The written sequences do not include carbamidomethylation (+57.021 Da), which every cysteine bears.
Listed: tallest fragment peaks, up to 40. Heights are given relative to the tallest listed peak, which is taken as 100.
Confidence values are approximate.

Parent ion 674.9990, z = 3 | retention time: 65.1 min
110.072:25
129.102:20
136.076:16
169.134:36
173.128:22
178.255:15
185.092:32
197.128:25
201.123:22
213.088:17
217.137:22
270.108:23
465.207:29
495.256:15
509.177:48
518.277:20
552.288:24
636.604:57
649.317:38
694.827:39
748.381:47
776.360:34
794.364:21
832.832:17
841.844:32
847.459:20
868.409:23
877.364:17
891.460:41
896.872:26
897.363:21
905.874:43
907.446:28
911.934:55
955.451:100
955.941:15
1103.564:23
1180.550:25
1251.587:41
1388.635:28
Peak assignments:
y4 518.28
y5 649.32
y6 748.38
y7 847.46
y10 1180.55
y11 1251.59
y12 1388.64
y12++ 694.83
y13++ 776.36
y16++ 911.93
y17++ 955.45
b2 201.12
y1-H2O 129.10
a2 173.13
imm(H) 110.07
imm(Y) 136.08
Candidate peptides:
* ISSAIYHADSMVVMSHFK: 99%
Modifications: none
Calculated monoisotopic mass: 2021.9703 Da
Share of listed intensity explained: 46%
Backbone bonds with an ion: 10 of 17
Residues whose order the peaks leave open: S3-I5, D9-M11, S15-K18

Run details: The sample under study is from Moorella thermoacetica ATCC 39073. Conditions of this sample: strain: ATCC 39073. Cleavage enzyme: trypsin. Recorded with HCD fragmentation (instrument: Orbitrap Fusion Lumos).